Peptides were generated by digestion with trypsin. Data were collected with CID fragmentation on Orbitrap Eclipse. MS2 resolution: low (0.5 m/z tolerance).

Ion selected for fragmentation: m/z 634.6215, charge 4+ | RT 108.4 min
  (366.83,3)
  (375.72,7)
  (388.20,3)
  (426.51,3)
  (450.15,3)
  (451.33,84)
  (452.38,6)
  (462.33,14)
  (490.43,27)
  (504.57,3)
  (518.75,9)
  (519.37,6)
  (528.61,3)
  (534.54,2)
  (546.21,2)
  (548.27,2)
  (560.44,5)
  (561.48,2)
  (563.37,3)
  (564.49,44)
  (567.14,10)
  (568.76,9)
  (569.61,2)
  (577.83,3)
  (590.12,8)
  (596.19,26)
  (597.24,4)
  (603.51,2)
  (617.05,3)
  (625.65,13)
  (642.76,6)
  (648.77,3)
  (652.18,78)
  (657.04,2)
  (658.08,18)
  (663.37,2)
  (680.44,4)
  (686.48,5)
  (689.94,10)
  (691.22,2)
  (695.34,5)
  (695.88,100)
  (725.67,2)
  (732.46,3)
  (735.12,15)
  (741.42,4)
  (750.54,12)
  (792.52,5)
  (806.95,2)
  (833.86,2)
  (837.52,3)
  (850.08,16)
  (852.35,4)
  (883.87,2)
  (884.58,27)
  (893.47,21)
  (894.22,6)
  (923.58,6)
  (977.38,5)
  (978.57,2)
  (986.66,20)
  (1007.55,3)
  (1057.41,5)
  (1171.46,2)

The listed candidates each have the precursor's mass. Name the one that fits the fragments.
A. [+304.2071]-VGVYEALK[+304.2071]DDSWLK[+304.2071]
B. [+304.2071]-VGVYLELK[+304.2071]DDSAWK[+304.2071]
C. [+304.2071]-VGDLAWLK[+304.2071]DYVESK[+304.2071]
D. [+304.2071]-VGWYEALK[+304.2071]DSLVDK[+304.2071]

Answer: A
Looking at matched b and y ions, we get 15 for A, 4 for B, 2 for C and 2 for D.

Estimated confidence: 0.99
Annotated peaks: y1 at 451.33; y1 13C at 452.38; b6²⁺ at 462.33; b7²⁺ at 518.75; b3 at 560.44; b3 13C at 561.48; y2 at 564.49; b8²⁺ at 735.12; y3 at 750.54; b9²⁺ at 792.52; y4 at 837.52; b10²⁺ at 850.08; b11-H2O²⁺ at 884.58; b11²⁺ at 893.47; b6 at 923.58; b12²⁺ at 986.66